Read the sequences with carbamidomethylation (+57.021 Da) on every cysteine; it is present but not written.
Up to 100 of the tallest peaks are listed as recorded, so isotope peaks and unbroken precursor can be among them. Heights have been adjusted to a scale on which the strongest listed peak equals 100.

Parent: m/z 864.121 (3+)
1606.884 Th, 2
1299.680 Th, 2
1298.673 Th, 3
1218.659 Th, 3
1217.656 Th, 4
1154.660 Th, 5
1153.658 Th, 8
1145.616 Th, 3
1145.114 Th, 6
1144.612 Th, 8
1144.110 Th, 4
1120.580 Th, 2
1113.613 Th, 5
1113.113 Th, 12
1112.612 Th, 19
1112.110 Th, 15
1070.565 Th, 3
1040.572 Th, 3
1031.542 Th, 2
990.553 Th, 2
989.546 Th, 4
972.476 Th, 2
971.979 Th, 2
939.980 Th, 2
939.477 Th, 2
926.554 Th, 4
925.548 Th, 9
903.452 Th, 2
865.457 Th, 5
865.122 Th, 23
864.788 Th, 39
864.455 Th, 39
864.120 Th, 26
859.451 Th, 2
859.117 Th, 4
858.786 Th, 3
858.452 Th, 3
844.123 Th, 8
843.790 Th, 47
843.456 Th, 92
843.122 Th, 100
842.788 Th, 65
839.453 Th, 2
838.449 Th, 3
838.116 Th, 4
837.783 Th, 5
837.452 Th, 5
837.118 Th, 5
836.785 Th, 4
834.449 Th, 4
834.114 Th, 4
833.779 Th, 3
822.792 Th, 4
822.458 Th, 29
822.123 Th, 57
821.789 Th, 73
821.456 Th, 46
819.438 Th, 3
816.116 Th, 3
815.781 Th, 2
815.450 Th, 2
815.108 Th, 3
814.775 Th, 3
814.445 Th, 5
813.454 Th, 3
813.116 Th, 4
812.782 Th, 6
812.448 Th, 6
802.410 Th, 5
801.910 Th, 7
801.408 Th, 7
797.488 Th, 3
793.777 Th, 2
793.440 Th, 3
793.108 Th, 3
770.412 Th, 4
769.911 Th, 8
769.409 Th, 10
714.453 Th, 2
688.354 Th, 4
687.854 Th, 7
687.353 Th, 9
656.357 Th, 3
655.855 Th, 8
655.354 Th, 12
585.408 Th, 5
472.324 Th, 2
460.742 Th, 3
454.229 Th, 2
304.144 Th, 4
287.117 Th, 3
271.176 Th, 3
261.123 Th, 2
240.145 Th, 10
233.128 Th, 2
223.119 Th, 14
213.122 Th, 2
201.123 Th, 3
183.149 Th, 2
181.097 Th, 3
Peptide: M[Oxidation]RPYLSRPLQDLDQM[Oxidation]ELALLR (confidence 99%)
Monoisotopic mass: 2589.3407 Da; Intensity explained: 62%; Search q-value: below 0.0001; Protein's organism: Aliivibrio salmonicida; Stretches of unproven order: P3-R7, P8-D11, L12-D13, Q14-M15, A18-R21
Fragment assignments: 240.145 b(2)-CH4SO+ | 271.176 y(2)-NH3+ | 287.117 b(2)-NH3+ | 304.144 b(2)+ | 460.742 b(7)++ | 472.324 y(4)+ | 585.408 y(5)+ | 687.353 b(11)++ | 687.854 b(11)++ isotope | 688.354 b(11)++ 2nd isotope | 714.453 y(6)+ | 797.488 y(7)-CH4SO+ | 801.408 b(13)++ | 801.910 b(13)++ isotope | 802.410 b(13)++ 2nd isotope | 815.108 y(20)+++ | 842.788 precursor-CH4SO+++ | 843.122 precursor-CH4SO+++ isotope | 843.456 precursor-CH4SO+++ 2nd isotope | 843.790 precursor-CH4SO+++ 3rd isotope | 858.452 precursor-NH3+++ | 858.786 precursor-NH3+++ isotope | 859.117 precursor-NH3+++ 2nd isotope | 859.451 precursor-NH3+++ 3rd isotope | 864.120 precursor+++ | 864.455 precursor+++ isotope | 864.788 precursor+++ 2nd isotope | 865.122 precursor+++ 3rd isotope | 903.452 b(7)-NH3+ | 925.548 y(8)-CH4SO+ | 926.554 y(8)-CH4SO+ isotope | 989.546 y(8)+ | 990.553 y(8)+ isotope | 1040.572 y(9)-CH4SO+ | 1112.110 y(19)-CH4SO++ | 1112.612 y(19)-CH4SO++ isotope | 1113.113 y(19)-CH4SO++ 2nd isotope | 1113.613 y(19)-CH4SO++ 3rd isotope | 1144.110 y(19)++ | 1144.612 y(19)++ isotope | 1145.114 y(19)++ 2nd isotope | 1145.616 y(19)++ 3rd isotope | 1153.658 y(10)-CH4SO+ | 1154.660 y(10)-CH4SO+ isotope | 1217.656 y(10)+ | 1218.659 y(10)+ isotope | 1606.884 y(14)-CH4SO+

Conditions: The sample material stems from Aliivibrio salmonicida LFI1238. Experimental condition: strain: LFI1238; medium: minimal medium with 1% beta-chitin as sole carbon source; time: mid-exponential phase. The proteins underwent trypsin digestion. MS2 spectra: HCD, acquired on Q Exactive.